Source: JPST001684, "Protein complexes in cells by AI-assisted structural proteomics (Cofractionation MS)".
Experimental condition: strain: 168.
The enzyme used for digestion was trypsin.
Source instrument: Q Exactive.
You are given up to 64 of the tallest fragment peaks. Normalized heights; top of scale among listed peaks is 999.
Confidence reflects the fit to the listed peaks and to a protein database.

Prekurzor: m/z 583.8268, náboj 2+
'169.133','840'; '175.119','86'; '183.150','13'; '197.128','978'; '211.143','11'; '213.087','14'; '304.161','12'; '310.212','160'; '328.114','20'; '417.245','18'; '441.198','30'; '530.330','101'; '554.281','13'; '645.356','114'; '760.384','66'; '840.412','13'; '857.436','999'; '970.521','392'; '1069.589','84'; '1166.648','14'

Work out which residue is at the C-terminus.
It is arginine (R).

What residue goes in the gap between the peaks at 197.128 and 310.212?
Spacing 113.084 -> leucine or isoleucine (L/I), residue mass 113.084.

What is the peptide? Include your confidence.
PVLPDDLIER (99%)

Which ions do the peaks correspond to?
ion	m/z
y1	175.119
y2	304.161
y3	417.245
y4	530.330
y5	645.356
y6	760.384
y7	857.436
y8	970.521
y9	1069.589
b2	197.128
b3	310.212
y7-17	840.412
a2	169.133
p	1166.648
int. LP-28	183.150
int. LP	211.143
int. PD	213.087
int. PDD	328.114
int. LPDD	441.198
int. PDDLI	554.281

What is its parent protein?
NADH dehydrogenase-like protein YjlD (yjlD, P80861), residues 204 to 213.